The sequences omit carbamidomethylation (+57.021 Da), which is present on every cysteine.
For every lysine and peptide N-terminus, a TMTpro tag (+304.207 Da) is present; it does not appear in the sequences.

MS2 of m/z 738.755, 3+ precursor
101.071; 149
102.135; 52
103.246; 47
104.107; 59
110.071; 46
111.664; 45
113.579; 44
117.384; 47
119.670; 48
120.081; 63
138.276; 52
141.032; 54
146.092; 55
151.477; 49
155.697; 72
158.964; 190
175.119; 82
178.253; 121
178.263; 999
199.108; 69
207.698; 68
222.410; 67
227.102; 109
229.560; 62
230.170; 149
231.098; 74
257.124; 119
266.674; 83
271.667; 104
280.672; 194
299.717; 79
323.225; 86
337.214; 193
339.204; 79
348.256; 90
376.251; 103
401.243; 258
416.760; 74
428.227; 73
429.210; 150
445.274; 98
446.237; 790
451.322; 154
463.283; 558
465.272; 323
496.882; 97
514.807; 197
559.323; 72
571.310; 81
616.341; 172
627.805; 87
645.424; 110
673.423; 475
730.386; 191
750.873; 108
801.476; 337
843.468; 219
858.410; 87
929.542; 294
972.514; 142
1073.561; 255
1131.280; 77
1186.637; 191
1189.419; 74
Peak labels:
immonium Q: 101.071
y(1): 175.119
internal TE: 231.098
internal QQ: 257.124
internal PLQ: 339.204
a(1): 348.256
b(1): 376.251
y(4)-18: 428.227
y(4)-17: 429.210
b(2)-18: 445.274
y(4): 446.237
b(2): 463.283
y(5): 559.323
y(6): 616.341
a(4): 645.424
b(4): 673.423
y(7): 730.386
b(5): 801.476
y(8): 843.468
b(6): 929.542
y(9): 972.514
y(10): 1073.561
y(11): 1186.637
Proposed sequence: ASPLQQVLTELNGIPSSR
Estimated confidence: secure, 99%
Other possibilities: n/a
PTMs: only the fixed ones
Chemical formula: C90[13C]7H165N25[15N]2O31
Monoisotopic mass: 2213.2340 Da
Backbone bonds with an ion: 14 of 17
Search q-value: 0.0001
Source protein: Ribosomal oxygenase 1 (Riox1, Q9JJF3)
Organism: Mus musculus

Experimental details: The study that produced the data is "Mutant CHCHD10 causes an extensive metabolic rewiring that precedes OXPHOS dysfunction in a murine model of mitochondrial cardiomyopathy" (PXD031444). The specimen is from Mus musculus. The protein sample was treated with trypsin for digestion. Acquisition: HCD on Orbitrap Fusion Lumos.